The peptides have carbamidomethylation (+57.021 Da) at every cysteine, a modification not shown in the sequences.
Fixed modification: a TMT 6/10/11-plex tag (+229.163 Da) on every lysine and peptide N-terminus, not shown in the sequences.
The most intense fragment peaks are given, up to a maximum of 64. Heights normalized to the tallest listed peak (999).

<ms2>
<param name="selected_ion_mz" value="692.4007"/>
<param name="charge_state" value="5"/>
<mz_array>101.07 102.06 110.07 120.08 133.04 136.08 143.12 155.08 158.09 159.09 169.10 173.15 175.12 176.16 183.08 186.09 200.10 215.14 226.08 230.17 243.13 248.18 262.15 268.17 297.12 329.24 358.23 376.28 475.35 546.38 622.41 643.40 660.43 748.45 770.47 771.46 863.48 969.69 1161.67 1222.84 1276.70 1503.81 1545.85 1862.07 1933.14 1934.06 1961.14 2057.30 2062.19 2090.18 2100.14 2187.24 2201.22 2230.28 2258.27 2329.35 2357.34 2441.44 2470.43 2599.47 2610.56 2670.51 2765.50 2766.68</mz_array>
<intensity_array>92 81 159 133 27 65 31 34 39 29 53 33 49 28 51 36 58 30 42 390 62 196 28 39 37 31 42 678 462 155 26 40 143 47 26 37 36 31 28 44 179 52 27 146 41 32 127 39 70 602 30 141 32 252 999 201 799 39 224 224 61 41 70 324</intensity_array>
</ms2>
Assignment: QMSVKEDLDKVEPAVIEAQNAVK (prob. 99%)
Molecular formula: C141[13C]16H265N33[15N]4O46S
Backbone bonds with an ion: 16 of 22
From protein: Cytoplasmic dynein 1 heavy chain 1 (DYNC1H1, Q14204)
Location: 3275-3297
Taxon: Homo sapiens
Observed mass: 3456.967 Da
Order taken from the database: M2-E6, L8-K10
Peak identities: 101.07 imm. Q | 102.06 imm. E | 158.09 int NA-CO | 169.10 int PA | 186.09 int NA | 200.10 int AQ | 215.14 int IE-CO | 230.17 tag ion | 243.13 int IE | 268.17 int PAV | 358.23 b1 | 376.28 y1 | 475.35 y2 | 546.38 y3 | 643.40 y4-NH3 | 660.43 y4 | 771.46 y5-NH3 | 1161.67 b6 | 1276.70 b7 | 1862.07 b10 | 1933.14 a11 | 1961.14 b11 | 2062.19 a12 | 2090.18 b12 | 2187.24 b13 | 2230.28 a14 | 2258.27 b14 | 2329.35 a15 | 2357.34 b15 | 2470.43 b16 | 2599.47 b17 | 2670.51 b18

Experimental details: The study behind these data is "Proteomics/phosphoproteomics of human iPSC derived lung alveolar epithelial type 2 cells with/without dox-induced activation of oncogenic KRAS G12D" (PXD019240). The sample material stems from Homo sapiens. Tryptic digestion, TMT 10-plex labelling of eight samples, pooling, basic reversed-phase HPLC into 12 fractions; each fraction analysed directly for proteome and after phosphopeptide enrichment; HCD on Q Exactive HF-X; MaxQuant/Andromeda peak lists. Proteins were subjected to digestion with trypsin. The mass spectrometer was Q Exactive HF-X. Where isotope peaks gave a fragment's charge, it was converted to its singly charged m/z.